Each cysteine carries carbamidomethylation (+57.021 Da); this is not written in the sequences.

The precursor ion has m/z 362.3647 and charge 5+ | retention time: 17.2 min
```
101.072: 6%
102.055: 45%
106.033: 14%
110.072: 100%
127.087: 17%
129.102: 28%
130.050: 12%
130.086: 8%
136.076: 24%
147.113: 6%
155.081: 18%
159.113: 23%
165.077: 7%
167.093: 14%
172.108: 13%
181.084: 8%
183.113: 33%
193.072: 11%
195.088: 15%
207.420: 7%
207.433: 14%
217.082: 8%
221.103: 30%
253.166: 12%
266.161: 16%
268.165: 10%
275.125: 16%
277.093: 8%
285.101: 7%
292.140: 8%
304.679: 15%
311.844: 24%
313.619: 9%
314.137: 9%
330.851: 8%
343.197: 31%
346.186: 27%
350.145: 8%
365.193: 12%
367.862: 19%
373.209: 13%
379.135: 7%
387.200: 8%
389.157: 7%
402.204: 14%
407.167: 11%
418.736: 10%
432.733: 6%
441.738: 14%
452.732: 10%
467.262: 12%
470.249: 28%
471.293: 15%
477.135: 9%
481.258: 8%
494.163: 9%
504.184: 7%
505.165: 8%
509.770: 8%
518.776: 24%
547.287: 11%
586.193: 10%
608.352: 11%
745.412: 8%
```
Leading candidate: M(+15.99)HEGDEGPGHHHKPGLG, probable, 95%
Calculated mass: 1806.7856 Da; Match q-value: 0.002; Source protein: Protein S100-A9 (S100A9, P06702); Position in protein: 94-110; Precursor neutral mass: 1806.787 Da
Annotation: 343.197 = y4; 471.293 = y5; 608.352 = y6; 304.679 = y6++; 745.412 = y7; 373.209 = y7++; 441.738 = y8++; 470.249 = y9++; 518.776 = y10++; 346.186 = y10+++; 547.287 = y11++; 365.193 = y11+++; 285.101 = b2; 586.193 = b5; 221.103 = b2-CH4SO; 350.145 = b3-CH4SO; 407.167 = b4-CH4SO; 268.165 = PGL internal; 292.140 = PGH internal; 102.055 = Imm-E; 110.072 = Imm-H

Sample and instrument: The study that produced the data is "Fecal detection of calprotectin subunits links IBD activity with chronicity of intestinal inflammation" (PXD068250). This sample is of Homo sapiens origin. The protease used was trypsin. Spectra were recorded on Orbitrap Eclipse using HCD fragmentation.